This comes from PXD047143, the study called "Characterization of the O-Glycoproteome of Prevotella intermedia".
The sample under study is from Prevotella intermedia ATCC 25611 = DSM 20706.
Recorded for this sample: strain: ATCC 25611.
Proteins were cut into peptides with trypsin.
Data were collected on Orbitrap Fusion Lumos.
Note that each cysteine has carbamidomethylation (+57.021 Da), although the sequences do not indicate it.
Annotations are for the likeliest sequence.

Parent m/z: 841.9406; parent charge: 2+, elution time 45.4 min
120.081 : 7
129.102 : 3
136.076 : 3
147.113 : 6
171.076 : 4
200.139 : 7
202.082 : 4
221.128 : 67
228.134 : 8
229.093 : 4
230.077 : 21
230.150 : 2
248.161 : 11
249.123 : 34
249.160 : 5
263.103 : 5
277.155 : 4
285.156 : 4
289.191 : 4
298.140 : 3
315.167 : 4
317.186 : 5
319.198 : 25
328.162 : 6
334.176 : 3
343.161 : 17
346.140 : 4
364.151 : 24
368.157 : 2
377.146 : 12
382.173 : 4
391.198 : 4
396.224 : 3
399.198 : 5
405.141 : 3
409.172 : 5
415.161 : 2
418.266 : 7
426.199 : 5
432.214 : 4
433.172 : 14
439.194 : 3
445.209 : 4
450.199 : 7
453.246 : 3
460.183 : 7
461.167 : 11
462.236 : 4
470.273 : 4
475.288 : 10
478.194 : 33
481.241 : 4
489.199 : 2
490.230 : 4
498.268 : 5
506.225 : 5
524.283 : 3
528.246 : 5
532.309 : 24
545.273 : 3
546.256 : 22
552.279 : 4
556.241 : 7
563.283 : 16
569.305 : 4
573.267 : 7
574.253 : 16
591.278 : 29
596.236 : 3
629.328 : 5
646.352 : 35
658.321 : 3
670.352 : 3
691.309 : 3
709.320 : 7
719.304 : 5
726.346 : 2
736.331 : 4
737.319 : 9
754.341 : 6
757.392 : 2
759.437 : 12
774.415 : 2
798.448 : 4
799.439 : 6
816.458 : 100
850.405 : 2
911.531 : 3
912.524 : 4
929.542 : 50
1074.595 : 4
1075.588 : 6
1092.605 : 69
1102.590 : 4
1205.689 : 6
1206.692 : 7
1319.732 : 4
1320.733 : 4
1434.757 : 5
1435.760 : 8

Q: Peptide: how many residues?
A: Residue count: 16.

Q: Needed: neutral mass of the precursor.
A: Mass (neutral) 1681.867 Da, computed as (m/z − 1.00728) × 2.

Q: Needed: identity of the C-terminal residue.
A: Lysine [K].

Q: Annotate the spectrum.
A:
- y1 +K, 147.11
- y2 +T, 248.16
- y3 +A, 319.20
- y4 +V, 418.27
- y5 +G, 475.29
- y6 +G, 532.31
- y7 +N, 646.35
- y8 +I, 759.44
- y9 +G, 816.46
- y10 +I, 929.54
- y11 +Y, 1092.61
- y12 +I, 1205.69
- y13 +N, 1319.73
- y14 +D, 1434.76
- b2 +TF, 249.12
- b3 +D, 364.15
- b4 +N, 478.19
- b5 +I, 591.28
- b6 +Y, 754.34
- y1-H2O, 129.10
- y2-H2O, 230.15
- y7-NH3, 629.33
- y9-H2O, 798.45
- y9-NH3, 799.44
- y10-H2O, 911.53
- y10-NH3, 912.52
- y11-H2O, 1074.60
- y11-NH3, 1075.59
- b3-H2O, 346.14
- b4-H2O, 460.18
- b4-NH3, 461.17
- b5-H2O, 573.27
- b5-NH3, 574.25
- b6-H2O, 736.33
- b6-NH3, 737.32
- b7-NH3, 850.41
- a2, 221.13
- a4, 450.20
- a5, 563.28
- a6, 726.35
- internal NI-CO, 200.14
- internal DN-CO, 202.08
- internal NI, 228.13
- internal NGG, 229.09
- internal DN, 230.08
- internal IY-CO, 249.16
- internal FD, 263.10
- internal IY, 277.16
- internal GIN, 285.16
- internal NGGV, 328.16
- internal YIG, 334.18
- internal DNI, 343.16
- internal FDN, 377.15
- internal NIY, 391.20
- internal FDNI, 490.23
- internal DNIY, 506.23
- Imm-F, 120.08
- Imm-Y, 136.08
- y12+i, 1206.69
- y13+i, 1320.73
- y14+i, 1435.76

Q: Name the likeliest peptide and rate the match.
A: TFDNIYIGINGGVATK
Chance of being right: 0.99

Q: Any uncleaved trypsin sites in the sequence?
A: No missed sites.

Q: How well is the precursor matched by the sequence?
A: Referenced to the computed m/z of 841.9410, the error is -0.5 ppm.

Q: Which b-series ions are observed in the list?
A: b2, b3, b4, b5 and b6.

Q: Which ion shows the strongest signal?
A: m/z: 816.458 | Ion: y9 | Description: the last 9 residues (GINGGVATK), charge 1+